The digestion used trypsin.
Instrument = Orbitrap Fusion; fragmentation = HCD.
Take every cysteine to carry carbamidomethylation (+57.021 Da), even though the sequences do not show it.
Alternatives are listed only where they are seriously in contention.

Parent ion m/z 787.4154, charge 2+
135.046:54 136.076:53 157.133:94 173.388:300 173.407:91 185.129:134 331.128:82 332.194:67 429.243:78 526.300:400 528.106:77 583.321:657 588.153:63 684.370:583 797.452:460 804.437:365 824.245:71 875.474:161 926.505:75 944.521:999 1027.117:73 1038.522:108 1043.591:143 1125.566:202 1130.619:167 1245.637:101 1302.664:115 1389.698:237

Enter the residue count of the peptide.
The peptide is 17 residues long.

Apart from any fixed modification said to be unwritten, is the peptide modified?
None to report.

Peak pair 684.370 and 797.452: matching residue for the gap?
They sit 113.082 apart, and that matches leucine or isoleucine (L/I) (residue mass 113.084).

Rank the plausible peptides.
LASGDSVFLTGPPGAGK
Confidence: 99%

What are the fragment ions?
y4 332.194 | y5 429.243 | y6 526.300 | y7 583.321 | y8 684.370 | y9 797.452 | y10 944.521 | y11 1043.591 | y12 1130.619 | y13 1245.637 | y14 1302.664 | y15 1389.698 | b2 185.129 | y10-H2O 926.505 | a2 157.133 | int(ASGD) 331.128

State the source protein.
ATP-dependent RecD-like DNA helicase (recD2, A0A0D8FR69), residues 10 to 26.